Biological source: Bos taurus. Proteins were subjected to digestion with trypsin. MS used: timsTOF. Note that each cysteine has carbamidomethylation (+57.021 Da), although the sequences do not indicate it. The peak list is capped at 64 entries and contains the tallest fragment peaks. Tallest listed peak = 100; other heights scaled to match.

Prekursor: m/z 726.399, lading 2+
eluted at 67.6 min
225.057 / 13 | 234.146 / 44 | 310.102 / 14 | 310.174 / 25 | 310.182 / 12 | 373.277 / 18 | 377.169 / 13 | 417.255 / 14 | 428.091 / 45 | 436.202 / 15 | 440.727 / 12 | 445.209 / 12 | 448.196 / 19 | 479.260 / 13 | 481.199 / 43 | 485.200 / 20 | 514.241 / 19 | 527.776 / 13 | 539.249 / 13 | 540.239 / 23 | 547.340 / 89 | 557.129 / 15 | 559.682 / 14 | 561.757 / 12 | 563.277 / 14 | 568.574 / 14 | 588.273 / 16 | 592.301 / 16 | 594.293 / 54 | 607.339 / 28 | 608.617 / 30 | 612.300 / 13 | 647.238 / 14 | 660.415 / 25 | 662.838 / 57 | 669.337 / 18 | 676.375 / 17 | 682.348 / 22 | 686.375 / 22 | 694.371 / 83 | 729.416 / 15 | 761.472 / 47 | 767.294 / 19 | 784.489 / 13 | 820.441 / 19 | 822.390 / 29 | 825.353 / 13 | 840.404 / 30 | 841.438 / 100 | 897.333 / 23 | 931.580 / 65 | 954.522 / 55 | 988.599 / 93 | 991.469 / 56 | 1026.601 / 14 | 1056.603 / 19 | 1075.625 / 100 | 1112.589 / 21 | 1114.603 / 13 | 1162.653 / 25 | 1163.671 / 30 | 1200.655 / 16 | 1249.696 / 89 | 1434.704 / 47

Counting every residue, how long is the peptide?
A total of 15 residues.

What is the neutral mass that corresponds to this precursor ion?
M = (m/z − 1.00728) × 2 = 1450.783 Da.

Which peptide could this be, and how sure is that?
TTSSSGGLTISSLLK, confident

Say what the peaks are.
y3 at 373.277, b4 at 377.169, y5 at 547.340, y6 at 660.415, y7 at 761.472, y9 at 931.580, y10 at 988.599, y11 at 1075.625, y12 at 1162.653, y13 at 1249.696

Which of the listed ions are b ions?
b4.

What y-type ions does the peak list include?
y3, y5, y6, y7, y9, y10, y11, y12 and y13.